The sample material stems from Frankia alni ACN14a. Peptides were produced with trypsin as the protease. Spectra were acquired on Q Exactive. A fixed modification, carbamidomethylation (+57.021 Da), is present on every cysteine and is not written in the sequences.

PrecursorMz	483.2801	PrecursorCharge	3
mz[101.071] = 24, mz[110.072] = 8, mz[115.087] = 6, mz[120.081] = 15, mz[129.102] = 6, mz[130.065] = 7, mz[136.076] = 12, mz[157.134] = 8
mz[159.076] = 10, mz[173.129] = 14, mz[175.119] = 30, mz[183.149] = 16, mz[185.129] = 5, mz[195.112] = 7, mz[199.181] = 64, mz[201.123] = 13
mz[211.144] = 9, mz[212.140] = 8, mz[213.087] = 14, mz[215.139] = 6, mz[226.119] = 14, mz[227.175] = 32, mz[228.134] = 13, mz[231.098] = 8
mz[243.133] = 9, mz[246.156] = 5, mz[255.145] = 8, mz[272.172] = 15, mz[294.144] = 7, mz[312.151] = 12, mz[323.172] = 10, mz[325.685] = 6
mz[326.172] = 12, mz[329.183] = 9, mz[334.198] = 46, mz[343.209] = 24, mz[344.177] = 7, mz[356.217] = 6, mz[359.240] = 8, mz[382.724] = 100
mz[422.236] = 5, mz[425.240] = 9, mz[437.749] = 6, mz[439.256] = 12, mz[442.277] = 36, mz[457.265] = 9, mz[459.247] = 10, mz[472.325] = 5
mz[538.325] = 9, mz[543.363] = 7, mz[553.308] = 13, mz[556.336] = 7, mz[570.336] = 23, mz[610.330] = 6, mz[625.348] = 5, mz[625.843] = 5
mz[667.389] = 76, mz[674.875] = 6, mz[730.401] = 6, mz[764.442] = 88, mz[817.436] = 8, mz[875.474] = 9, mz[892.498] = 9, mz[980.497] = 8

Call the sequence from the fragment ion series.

The precursor's neutral mass is 1446.818 Da, given m/z 483.2801 and charge 3+.

Reading from the C-terminal end, the y series starts at water plus a proton (19.018):
y1 175.119: +156.101 = R
y2 272.172: +97.053 = P
y3 343.209: +71.037 = A
y4 442.277: +99.068 = V
y5 570.336: +128.059 = Q
y6 667.389: +97.053 = P
y7 764.442: +97.053 = P
y8 892.498: +128.056 = Q
From the last y ion to the intact peptide (MH+): 555.33 = an unassigned stretch

With a proton (1.007) as the starting point, the b ladder from the N-terminus reads:
b2 227.175: +226.168 = a mass that would fit L/I + L/I
b3 356.217: +129.042 = E
b4 457.265: +101.048 = T
b5 556.336: +99.071 = V

These singly charged ions give only part of the sequence: <gap 226.168>ETVQPPQVAPR.

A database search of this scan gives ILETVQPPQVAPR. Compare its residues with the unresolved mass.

226.168 = IL (calculated 226.168)
The peptide's calculated mass is 1446.819 Da.

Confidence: 99%
Peaks accounted for: 175.12 y1 | 272.17 y2 | 343.21 y3 | 442.28 y4 | 570.34 y5 | 667.39 y6 | 334.20 y6²⁺ | 764.44 y7 | 382.72 y7²⁺ | 892.50 y8 | 227.18 b2 | 356.22 b3 | 457.27 b4 | 556.34 b5 | 255.15 y2-NH3 | 553.31 y5-NH3 | 325.69 y6-NH3²⁺ | 875.47 y8-NH3 | 439.26 b4-H2O | 538.33 b5-H2O | 199.18 a2 | 173.13 int. TV-CO | 195.11 int. PP | 201.12 int. TV | 213.09 int. ET-H2O | 215.14 int. LE-CO | 226.12 int. QP | 228.13 int. VQ | 231.10 int. ET | 243.13 int. LE | 323.17 int. QPP | 329.18 int. TVQ | 101.07 imm(Q)
Further peaks fit a co-eluting peptide: TGTPLYSGTIFHR [z=3] - 159.08 b2 | 459.25 y3 | 730.40 y6 | 817.44 y7 | 980.50 y8